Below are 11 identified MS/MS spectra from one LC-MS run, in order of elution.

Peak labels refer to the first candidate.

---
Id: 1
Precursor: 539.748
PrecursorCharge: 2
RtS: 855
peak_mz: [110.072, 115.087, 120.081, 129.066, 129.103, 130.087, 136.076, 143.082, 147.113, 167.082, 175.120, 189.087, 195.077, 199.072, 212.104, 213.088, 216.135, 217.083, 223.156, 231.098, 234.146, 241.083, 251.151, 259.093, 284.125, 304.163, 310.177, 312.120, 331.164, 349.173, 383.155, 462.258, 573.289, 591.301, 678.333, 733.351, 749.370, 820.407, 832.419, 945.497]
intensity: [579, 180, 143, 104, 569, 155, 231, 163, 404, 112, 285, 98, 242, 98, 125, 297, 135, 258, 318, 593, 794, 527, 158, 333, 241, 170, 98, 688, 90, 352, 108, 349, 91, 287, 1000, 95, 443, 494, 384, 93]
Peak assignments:
- 147.113: y1 +K
- 234.146: y2 +S
- 349.173: y3 +D
- 462.258: y4 +L
- 591.301: y5 +E
- 678.333: y6 +S
- 749.370: y7 +A
- 820.407: y8 +A
- 259.093: b2 +EE
- 129.103: y1-18
- 130.087: y1-17
- 216.135: y2-18
- 331.164: y3-18
- 573.289: y5-18
- 241.083: b2-18
- 312.120: b3-18
- 383.155: b4-18
- 231.098: a2
- 115.087: int AA-28
- 143.082: int AA
- 189.087: int SE-28
- 199.072: int SE-18
- 217.083: int SE
Potential peptides:
1. EEAASELDSK 99%

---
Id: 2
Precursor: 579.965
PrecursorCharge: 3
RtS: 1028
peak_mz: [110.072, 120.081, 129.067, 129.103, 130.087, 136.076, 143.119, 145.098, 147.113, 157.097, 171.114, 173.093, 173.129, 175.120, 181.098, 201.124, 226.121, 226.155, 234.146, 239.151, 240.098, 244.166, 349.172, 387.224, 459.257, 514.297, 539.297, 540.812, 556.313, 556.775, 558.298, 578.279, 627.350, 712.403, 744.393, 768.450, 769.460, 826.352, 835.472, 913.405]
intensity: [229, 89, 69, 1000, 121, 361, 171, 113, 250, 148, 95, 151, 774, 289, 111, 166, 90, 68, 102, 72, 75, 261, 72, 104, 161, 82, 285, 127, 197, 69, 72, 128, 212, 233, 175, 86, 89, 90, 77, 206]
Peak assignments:
- 147.113: y1 +K
- 539.297: y5
- 913.405: y9
- 556.313: b6
- 712.403: b8 +VG
- 129.103: y1-18
- 130.087: y1-17
- 239.151: b3-18
- 120.081: b3-18(2+)
- 110.072: imm H
Potential peptides:
1. KAGAEVVGISGDDPASHK 90%

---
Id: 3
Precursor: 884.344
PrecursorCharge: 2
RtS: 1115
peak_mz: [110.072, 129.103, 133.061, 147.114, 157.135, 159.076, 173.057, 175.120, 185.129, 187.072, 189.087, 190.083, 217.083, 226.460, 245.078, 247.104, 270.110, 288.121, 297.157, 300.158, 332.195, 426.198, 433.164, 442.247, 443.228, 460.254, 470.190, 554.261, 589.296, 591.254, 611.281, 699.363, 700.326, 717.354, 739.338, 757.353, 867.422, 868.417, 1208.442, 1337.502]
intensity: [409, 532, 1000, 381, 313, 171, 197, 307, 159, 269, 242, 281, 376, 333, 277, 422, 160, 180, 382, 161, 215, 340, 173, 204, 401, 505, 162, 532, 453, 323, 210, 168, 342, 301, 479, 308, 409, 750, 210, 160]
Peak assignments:
- 133.061: y1 +N
- 190.083: y2 +G
- 247.104: y3 +G
- 433.164: y5 +GE
- 217.083: b2 +SE
- 173.057: y2-17
- 189.087: a2
- 270.110: int EGT-18
- 288.121: int EGT
Potential peptides:
1. SEEGTAETAGDEGTGEGGN 90%

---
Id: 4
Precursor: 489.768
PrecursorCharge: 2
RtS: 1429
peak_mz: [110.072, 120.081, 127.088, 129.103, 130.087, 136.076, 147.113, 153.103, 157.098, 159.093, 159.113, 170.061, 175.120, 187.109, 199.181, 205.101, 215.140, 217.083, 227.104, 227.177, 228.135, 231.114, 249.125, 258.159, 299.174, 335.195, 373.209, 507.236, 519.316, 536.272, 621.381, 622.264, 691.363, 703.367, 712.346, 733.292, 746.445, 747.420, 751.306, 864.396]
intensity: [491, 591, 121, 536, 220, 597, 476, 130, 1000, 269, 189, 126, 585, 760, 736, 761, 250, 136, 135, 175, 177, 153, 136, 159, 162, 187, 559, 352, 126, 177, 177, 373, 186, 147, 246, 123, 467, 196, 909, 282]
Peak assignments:
- 147.113: y1 +K
- 335.195: y3 +TS
- 519.316: y5 +AL
- 746.445: y8 +GAV
- 129.103: y1-18
- 130.087: y1-17
- 205.101: a2
Potential peptides:
1. TMGAVALTSK 90%

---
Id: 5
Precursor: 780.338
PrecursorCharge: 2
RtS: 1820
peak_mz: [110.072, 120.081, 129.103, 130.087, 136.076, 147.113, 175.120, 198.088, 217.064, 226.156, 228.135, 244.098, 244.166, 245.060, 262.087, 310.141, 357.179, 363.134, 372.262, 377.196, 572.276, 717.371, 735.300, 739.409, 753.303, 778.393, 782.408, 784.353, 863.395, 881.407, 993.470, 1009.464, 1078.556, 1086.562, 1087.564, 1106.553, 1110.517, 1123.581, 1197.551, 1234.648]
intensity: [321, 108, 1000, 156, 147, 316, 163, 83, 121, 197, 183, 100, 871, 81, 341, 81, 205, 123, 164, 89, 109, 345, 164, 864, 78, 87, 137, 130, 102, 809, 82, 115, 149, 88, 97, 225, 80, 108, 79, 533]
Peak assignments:
- 147.113: y1 +K
- 572.276: y4 +YFD
- 784.353: y6 +PD
- 881.407: y7 +P
- 1009.464: y9 +GA
- 1110.517: y10 +T
- 1197.551: y11 +S
- 262.087: b2 +M[Oxidation]N
- 363.134: b3 +T
- 129.103: y1-18
- 130.087: y1-17
- 863.395: y7-18
- 198.088: b2-64
- 245.060: b2-17
- 310.141: int PPD
- 735.300: int PPDYFD
- 120.081: imm F
- 136.076: imm Y
Potential peptides:
1. M[Oxidation]NTSTGAPPDYFDK 99%

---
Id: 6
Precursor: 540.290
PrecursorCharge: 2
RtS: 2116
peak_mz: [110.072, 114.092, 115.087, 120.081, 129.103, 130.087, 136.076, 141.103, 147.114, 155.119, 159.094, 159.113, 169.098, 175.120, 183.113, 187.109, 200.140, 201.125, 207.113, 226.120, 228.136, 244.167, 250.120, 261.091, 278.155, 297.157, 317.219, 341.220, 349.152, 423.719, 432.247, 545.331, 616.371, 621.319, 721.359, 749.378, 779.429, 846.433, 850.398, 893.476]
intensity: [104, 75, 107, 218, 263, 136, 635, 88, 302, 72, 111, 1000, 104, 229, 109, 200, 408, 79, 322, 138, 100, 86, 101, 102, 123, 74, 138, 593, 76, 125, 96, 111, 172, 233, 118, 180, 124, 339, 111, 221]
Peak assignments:
- 147.114: y1 +K
- 317.219: y3 +GL
- 432.247: y4 +D
- 545.331: y5 +L
- 616.371: y6 +A
- 779.429: y7 +Y
- 893.476: y8 +N
- 187.109: b2 +SV
- 129.103: y1-18
- 130.087: y1-17
- 169.098: b2-18
- 159.113: a2
- 349.152: int NYA
- 136.076: imm Y
Potential peptides:
1. SVNYALDGLK 99%

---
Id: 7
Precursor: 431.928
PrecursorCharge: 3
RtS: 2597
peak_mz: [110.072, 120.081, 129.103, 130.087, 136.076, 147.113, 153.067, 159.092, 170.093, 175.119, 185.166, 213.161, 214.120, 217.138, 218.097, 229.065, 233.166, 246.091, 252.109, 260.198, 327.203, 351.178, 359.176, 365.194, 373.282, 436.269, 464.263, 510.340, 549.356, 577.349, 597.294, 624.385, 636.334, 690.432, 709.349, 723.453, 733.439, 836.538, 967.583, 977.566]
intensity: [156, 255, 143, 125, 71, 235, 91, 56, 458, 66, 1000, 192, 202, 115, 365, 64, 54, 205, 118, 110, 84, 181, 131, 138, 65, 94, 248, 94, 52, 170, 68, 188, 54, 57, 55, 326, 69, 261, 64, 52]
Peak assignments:
- 147.113: y1 +K
- 260.198: y2 +L
- 373.282: y3 +I
- 510.340: y4 +H
- 624.385: y5 +N
- 723.453: y6 +V
- 836.538: y7 +L
- 967.583: y8 +M
- 213.161: b2 +LV
- 327.203: b3 +N
- 129.103: y1-18
- 130.087: y1-17
- 185.166: a2
- 214.120: int VN
- 218.097: int NM-28
- 246.091: int NM
- 252.109: int NH
- 351.178: int VNH
- 359.176: int NML
- 365.194: int NHI
- 464.263: int LVNH
- 110.072: imm H
Potential peptides:
1. LVNMLVNHILK 99%

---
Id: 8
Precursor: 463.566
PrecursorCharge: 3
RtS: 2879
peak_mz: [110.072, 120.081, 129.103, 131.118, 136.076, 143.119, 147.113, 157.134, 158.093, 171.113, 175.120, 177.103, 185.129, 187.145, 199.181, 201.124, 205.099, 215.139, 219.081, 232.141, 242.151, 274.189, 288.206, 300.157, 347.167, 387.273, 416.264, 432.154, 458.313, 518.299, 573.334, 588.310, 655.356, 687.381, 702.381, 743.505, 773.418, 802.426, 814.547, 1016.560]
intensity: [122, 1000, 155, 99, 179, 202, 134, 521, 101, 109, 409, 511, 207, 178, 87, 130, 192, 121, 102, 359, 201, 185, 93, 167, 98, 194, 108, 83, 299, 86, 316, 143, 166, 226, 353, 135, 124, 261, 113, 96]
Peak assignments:
- 175.120: y1 +R
- 274.189: y2 +V
- 387.273: y3 +I
- 458.313: y4 +A
- 573.334: y5 +D
- 702.381: y6 +E
- 773.418: y7 +A
- 185.129: b2 +AL
- 300.157: b3 +D
- 158.093: y1-17
- 157.134: a2
- 432.154: int DMNA
Potential peptides:
1. ALDMNAAEDAIVR 99%

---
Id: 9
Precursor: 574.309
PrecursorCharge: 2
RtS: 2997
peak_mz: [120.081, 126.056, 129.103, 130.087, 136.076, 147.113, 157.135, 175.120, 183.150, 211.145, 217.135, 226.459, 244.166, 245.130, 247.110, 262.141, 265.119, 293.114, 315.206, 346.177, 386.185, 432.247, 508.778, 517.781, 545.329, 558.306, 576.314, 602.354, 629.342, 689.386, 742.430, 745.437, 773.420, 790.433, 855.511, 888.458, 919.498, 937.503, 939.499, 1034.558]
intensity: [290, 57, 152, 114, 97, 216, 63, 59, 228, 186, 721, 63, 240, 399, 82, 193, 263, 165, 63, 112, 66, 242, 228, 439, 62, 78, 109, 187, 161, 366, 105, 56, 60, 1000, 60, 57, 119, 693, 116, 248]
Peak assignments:
- 147.113: y1 +K
- 244.166: y2 +P
- 315.206: y3 +A
- 558.306: y5 +GW
- 629.342: y6 +A
- 742.430: y7 +I
- 855.511: y8 +I
- 293.114: b2 +EY
- 129.103: y1-18
- 130.087: y1-17
- 265.119: a2
- 136.076: imm Y
Potential peptides:
1. EYIIAGWAPK 99%
Probable second peptide in the scan: IPFTSGLGLDK (2+), giving b2 211.145, y2 262.141, y4 432.247, y5 545.329, y6 602.354, y7 689.386, b8 773.420, y8 790.433, y9 937.503, y10 1034.558

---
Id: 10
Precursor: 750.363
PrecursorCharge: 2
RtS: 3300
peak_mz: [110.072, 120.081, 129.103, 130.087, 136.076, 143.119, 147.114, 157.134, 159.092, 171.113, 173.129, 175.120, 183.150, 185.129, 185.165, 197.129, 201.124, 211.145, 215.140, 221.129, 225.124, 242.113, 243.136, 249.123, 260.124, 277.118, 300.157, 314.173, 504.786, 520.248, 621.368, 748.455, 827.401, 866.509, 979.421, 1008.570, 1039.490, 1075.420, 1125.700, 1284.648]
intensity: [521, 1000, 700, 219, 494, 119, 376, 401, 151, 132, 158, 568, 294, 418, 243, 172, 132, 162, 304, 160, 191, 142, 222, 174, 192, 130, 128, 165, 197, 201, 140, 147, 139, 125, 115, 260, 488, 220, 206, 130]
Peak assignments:
- 175.120: y1 +R
- 827.401: y6
- 1039.490: y8 +PD
- 520.248: y8(2+)
- 185.129: b2 +AL
- 314.173: b3 +E
- 157.134: a2
- 120.081: imm F
Potential peptides:
1. ALEFPDFDKFDR 90%

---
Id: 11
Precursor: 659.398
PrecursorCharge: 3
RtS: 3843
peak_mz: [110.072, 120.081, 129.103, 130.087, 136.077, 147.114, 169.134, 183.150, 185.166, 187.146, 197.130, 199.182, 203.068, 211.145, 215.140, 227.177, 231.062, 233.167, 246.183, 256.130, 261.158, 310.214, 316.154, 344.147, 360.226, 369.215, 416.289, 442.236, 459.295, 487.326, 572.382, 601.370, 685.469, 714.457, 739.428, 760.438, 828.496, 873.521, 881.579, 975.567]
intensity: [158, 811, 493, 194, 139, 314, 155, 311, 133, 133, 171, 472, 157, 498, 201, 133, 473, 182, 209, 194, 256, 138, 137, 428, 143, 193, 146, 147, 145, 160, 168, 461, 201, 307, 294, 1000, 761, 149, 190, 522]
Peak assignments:
- 147.114: y1 +K
- 261.158: y2 +N
- 360.226: y3 +V
- 459.295: y4 +V
- 572.382: y5 +L
- 685.469: y6 +I
- 881.579: y8 +PV
- 227.177: b2 +II
- 129.103: y1-18
- 130.087: y1-17
- 199.182: a2
- 256.130: int PGT
- 310.214: int PVI
- 369.215: int IPGT
Potential peptides:
1. IIPGTLPSSATGPVILVVNK 90%
Probable second peptide in the scan: DDLFNINAGIVK (2+), giving b2 231.062, y2 246.183, b3 344.147, y4 416.289, y5 487.326, y6 601.370, y7 714.457, y8 828.496, y9 975.567

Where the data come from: The digest was prepared with trypsin. Precursor fragmentation: HCD.